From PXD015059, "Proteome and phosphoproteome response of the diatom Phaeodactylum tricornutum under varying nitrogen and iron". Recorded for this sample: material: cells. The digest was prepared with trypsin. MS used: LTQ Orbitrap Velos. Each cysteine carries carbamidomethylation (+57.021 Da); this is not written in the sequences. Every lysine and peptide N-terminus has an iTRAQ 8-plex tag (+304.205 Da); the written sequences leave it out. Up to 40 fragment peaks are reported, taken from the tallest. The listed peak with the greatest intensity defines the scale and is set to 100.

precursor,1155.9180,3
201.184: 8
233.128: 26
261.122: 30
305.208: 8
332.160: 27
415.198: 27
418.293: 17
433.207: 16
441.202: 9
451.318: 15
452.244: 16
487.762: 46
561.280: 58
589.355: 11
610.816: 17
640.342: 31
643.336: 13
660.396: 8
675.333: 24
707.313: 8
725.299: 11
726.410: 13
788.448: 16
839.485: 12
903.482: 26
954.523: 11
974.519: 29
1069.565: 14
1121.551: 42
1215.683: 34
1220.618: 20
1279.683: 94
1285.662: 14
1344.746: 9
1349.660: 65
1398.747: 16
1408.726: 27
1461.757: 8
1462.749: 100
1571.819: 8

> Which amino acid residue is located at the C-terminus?
Lysine, i.e. K.

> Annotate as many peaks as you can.
451.32 [y1], 726.41 [y3], 839.49 [y4], 954.52 [y5], 1279.68 [y8], 640.34 [y8++], 1408.73 [y9], 418.29 [b1], 589.36 [b3], 660.40 [b4], 788.45 [b5], 903.48 [b6], 974.52 [b7], 1121.55 [b8], 1220.62 [b9], 1349.66 [b10], 1462.75 [b11], 1215.68 [y8-CH4SO], 1285.66 [b10-CH4SO], 1398.75 [b11-CH4SO], 233.13 [int. PY-CO], 261.12 [int. PY], 332.16 [int. PYA], 433.21 [int. PYAT]

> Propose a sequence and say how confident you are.
IGNAQDAM[Oxidation]VELPYATYEPLDDLM[Oxidation]QK 99%

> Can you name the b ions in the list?
b1, b3, b4, b5, b6, b7, b8, b9, b10 and b11.

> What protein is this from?
Limiting CO2-inducible protein B/C beta carbonyic anhydrase domain-containing protein (pt43233, A0A173LZ50), residues 434 to 458.